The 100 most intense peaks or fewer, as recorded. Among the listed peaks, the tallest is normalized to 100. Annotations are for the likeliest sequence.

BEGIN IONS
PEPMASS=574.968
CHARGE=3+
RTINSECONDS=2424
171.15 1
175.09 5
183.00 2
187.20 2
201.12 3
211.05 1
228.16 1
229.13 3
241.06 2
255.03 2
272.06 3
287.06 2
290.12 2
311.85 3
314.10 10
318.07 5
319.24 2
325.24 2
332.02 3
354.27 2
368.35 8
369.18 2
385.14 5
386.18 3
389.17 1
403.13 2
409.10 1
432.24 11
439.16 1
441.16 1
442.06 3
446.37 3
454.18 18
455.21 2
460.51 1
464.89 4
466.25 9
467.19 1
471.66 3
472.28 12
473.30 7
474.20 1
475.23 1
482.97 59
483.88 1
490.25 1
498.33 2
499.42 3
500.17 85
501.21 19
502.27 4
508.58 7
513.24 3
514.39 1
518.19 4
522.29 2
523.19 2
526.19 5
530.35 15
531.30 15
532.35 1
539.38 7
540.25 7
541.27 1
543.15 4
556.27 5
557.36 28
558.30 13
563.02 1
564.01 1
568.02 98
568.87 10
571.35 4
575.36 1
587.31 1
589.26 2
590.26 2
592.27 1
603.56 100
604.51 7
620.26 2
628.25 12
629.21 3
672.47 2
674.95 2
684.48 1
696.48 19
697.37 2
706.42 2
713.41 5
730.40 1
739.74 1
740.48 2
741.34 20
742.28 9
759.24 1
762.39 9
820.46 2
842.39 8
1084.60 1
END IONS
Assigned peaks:
175.09,y1
201.12,b2
314.10,b3-18
332.02,b3
368.35,y6^2+
432.24,y7^2+
466.25,y4
467.19,y4 iso1
482.97,y8^2+
500.17,b4-18
501.21,b4-18 iso1
518.19,b4
530.35,y9-18^2+
539.38,y9^2+
568.02,y10^2+
589.26,b5
603.56,y11^2+
628.25,b6-18
629.21,b6-18 iso1
696.48,y12^2+
706.42,b13^2+
741.34,b7-18
742.28,b7-18 iso1
762.39,y13^2+
842.39,b8-18
Ranking:
1. EAMWAGITQIRPGHR - 0.99
PTMs: none
Calculated monoisotopic mass: 1721.8784 Da
Bonds covered: 11 of 14
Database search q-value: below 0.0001
Species: Cutibacterium granulosum

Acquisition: The sample originates from Cutibacterium granulosum DSM 20700. enzyme=trypsin. Precursors were fragmented using CID; instrument: Orbitrap Fusion Lumos. The fragment scans are low resolution (about ±0.5 m/z).